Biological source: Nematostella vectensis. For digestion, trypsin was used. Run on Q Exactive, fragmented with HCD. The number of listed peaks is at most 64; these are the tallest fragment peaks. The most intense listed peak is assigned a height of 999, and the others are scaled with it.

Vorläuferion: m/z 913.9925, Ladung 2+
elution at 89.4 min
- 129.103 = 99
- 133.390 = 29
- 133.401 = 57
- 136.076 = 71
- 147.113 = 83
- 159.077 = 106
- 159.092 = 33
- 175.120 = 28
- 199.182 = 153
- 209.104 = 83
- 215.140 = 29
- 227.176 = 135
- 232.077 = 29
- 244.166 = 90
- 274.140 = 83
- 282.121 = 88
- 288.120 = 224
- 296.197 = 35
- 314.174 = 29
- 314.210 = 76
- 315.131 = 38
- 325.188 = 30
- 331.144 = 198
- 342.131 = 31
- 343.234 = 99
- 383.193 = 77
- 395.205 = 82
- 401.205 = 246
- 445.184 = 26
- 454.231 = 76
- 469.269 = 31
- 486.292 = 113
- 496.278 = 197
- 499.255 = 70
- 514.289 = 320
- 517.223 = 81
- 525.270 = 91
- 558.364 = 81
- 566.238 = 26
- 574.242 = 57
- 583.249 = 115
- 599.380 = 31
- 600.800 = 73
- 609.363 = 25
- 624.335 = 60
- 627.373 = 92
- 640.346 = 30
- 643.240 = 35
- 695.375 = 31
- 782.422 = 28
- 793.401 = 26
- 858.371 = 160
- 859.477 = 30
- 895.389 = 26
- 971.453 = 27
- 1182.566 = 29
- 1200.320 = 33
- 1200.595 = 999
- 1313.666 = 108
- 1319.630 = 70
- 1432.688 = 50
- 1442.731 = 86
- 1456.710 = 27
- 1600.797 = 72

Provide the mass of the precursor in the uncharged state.
Neutral mass: 1825.970 Da; formula: (m/z − 1.00728) × 2.

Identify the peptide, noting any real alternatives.
LLSAEIPEDWDSKPVK (confidence 0.99)

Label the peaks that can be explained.
147.11  y(1)
343.23  y(3)
558.36  y(5)
859.48  y(7)
1200.60  y(10)
600.80  y(10) 2+
1313.67  y(11)
1442.73  y(12)
1600.80  y(14)
227.18  b(2)
314.21  b(3)
514.29  b(5)
627.37  b(6)
129.10  y(1)-H2O
296.20  b(3)-H2O
496.28  b(5)-H2O
609.36  b(6)-H2O
199.18  a(2)
486.29  a(5)
599.38  a(6)
159.08  internal SA
288.12  internal SAE
314.17  internal AEI
342.13  internal PED
401.21  internal LSAE
643.24  internal PEDWD
159.09  Imm-W

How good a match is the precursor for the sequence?
theoretical_mz=913.9804; error=+13.3 ppm.

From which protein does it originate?
Protein disulfide-isomerase (NEMVEDRAFT_v1g118540, A7SHH5), residues 352 to 367.